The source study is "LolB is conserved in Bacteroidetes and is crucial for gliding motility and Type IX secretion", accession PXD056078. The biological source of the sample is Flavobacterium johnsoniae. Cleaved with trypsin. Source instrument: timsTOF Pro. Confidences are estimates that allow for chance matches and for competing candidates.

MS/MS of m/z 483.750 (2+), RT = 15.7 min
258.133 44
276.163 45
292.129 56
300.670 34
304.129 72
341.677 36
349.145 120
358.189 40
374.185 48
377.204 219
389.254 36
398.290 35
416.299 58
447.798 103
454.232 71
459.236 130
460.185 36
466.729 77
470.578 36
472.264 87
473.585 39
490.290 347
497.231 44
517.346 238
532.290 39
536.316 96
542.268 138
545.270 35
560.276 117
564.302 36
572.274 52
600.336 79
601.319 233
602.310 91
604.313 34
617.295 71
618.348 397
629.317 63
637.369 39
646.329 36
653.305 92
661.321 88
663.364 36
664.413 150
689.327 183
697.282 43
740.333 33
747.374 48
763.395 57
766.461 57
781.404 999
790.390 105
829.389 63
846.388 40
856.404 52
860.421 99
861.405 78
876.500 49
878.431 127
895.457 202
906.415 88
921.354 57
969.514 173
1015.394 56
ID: ANYQLTEK (99%)
Chemical formula: C42H67N11O15 | Backbone bonds with an ion: 5 of 7 | From protein: Iron complex outermembrane recepter protein (SAMN05444388_101342, A0A1M5GBK5) | Residues: 432-439 | Measured neutral mass: 965.485 Da
Explained peaks:
- 292.129: int. YQ
- 300.670: y5-18(2+)
- 349.145: b3
- 377.204: y3
- 460.185: b4-17
- 490.290: y4
- 600.336: y5-18
- 601.319: y5-17
- 618.348: y5
- 763.395: y6-18
- 781.404: y6
- 878.431: y7-17
- 895.457: y7